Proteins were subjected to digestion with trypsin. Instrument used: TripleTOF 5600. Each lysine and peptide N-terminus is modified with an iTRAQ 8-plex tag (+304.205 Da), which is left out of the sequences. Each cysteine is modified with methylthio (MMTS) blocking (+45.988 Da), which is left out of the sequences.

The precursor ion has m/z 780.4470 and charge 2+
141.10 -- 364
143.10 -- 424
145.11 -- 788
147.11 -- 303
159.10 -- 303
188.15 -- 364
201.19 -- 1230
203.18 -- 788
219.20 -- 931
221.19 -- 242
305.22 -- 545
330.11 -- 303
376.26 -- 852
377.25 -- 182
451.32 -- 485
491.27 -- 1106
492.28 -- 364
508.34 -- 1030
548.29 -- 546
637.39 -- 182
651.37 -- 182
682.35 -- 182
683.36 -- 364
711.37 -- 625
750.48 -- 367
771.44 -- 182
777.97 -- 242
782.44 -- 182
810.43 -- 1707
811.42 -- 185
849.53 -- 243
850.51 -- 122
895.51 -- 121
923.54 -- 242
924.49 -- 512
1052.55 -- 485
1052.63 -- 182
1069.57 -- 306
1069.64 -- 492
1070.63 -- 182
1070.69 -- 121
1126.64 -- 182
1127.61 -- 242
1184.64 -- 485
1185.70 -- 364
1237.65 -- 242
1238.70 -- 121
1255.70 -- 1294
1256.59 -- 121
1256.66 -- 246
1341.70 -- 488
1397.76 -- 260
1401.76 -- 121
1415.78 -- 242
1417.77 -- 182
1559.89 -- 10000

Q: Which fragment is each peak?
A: y1 at 451.32 | y2 at 508.34 | y3 at 637.39 | y4 at 750.48 | y5 at 849.53 | y8 at 1184.64 | b1 at 376.26 | b2 at 491.27 | b3 at 548.29 | b4 at 711.37 | b5 at 810.43 | b7 at 1052.55 | a4 at 683.36 | a5 at 782.44 | parent-H2O 2+ at 771.44 | parent at 1559.89

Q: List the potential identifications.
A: ADGYVLEGK (0.99)

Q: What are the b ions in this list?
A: b1, b2, b3, b4, b5 and b7.

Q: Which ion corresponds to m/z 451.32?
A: Peak at m/z 451.32, assigned y1: the last residue (K), charge 1+.